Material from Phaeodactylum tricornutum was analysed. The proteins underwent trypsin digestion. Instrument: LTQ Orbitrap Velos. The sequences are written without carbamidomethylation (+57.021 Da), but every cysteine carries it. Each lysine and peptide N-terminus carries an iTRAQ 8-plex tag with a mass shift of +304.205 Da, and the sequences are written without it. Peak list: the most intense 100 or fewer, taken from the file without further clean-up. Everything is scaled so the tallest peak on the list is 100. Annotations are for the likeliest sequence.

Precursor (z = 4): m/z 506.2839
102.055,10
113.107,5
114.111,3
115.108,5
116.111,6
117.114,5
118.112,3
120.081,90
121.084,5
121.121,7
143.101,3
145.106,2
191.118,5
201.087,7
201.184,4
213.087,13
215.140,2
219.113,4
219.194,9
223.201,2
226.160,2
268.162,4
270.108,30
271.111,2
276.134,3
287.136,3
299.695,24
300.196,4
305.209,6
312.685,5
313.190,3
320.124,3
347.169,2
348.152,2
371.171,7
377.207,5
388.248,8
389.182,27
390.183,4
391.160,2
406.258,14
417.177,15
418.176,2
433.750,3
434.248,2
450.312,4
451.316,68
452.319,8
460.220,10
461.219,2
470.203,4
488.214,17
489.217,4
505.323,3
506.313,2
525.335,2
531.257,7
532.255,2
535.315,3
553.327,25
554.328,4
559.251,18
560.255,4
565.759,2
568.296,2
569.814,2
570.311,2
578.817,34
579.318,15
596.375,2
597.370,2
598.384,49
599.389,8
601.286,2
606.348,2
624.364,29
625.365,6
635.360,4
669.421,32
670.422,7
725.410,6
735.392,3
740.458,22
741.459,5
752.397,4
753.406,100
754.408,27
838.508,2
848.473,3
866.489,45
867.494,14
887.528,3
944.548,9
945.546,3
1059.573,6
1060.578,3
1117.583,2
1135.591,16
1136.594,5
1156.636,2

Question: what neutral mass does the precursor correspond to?
It comes to 2021.106 Da, via (m/z − 1.00728) × 4.

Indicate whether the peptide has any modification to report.
Yes. Reportable: deamidation on N7.

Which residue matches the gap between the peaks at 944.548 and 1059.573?
The step is 115.025; asparagine (N) with deamidation has residue mass 115.027 and matches it.

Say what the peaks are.
b4 (753.406); y1 (451.316); y2 (598.384); b5 (866.489); y8^2+ (578.817); y3 (669.421); PN(deam)G internal (270.108); b3 (624.364); b4 isotope (754.408); b2 (553.327); y2^2+ (299.695); y4 (740.458); PN(deam)GFAA internal (559.251); PN(deam)GFA internal (488.214); b8 (1135.591); PN(deam)GF internal (417.177); y8^2+ isotope (579.318); b1 (406.258); b5 isotope (867.494); PN(deam) internal (213.087); immonium E (102.055); y6 (944.548); y1 isotope (452.319); y2 isotope (599.389); y3 isotope (670.422); AE internal (201.087); tag reporter (121.121); a4 (725.410); b3 isotope (625.365); tag reporter (116.111); y7 (1059.573); cleaved tag (305.209); tag reporter (115.108); y4 isotope (741.459); tag reporter (113.107); FA-CO internal (191.118); b8 isotope (1136.594); tag reporter (117.114); PN(deam)GFA internal isotope (489.217); FA internal (219.113); b2 isotope (554.328); PN(deam)GFAA internal isotope (560.255); y2^2+ isotope (300.196); y9^2+ (635.360); b5-H2O (848.473); y11^2+ (735.392); y7 isotope (1060.578); tag reporter (118.112); GFA internal (276.134); b2-H2O (535.315); N(deam)GF internal (320.124); y6 isotope (945.546); tag reporter (114.111); y5 (887.528); b3-H2O (606.348); PN(deam)G internal isotope (271.111); a2 (525.335); y1^2+ (226.160); y8 (1156.636); a3 (596.375); FAE internal (348.152); N(deam)GFA internal (391.160); GFAA internal (347.169); b8-H2O (1117.583)

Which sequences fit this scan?
TFAEIPN(deam)GFAAFK
Confidence in the match: 99%

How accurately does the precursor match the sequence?
The deviation from the calculated m/z of 506.2844 is -0.9 ppm.

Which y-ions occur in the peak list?
y1, y2, y3, y4, y5, y6, y7, y8, y9 and y11.

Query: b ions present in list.
b1, b2, b3, b4, b5 and b8.